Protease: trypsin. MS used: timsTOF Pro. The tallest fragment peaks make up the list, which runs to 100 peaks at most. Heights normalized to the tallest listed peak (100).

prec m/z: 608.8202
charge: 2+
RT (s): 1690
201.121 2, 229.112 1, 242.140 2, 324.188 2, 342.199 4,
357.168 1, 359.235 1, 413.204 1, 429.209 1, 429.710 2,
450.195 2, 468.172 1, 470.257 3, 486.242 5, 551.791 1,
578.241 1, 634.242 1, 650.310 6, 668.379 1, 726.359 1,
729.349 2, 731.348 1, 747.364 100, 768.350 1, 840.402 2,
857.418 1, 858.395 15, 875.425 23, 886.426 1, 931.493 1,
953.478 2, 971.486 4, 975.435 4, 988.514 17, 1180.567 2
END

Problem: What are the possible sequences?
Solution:
#1 DILQPTVDGMK 90%

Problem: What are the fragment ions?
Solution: a2 = 201.121, b2 = 229.112, b3-H2O = 324.188, b3 = 342.199, y8-H2O^2 = 429.209, y8-NH3^2 = 429.710, y4 = 450.195, b4 = 470.257, y9-NH3^2 = 486.242, y6 = 650.310, y7-H2O = 729.349, y7 = 747.364, y8-H2O = 857.418, y8-NH3 = 858.395, y8 = 875.425, y9-NH3 = 971.486, y9 = 988.514

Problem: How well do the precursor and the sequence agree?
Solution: Using the theoretical m/z of 608.8157, one obtains an error of +7.3 ppm.

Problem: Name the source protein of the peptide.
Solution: phosphoribosylamine--glycine ligase (PDIGIT_LOCUS6912, A0A9W4XMF2), residues 258 to 268.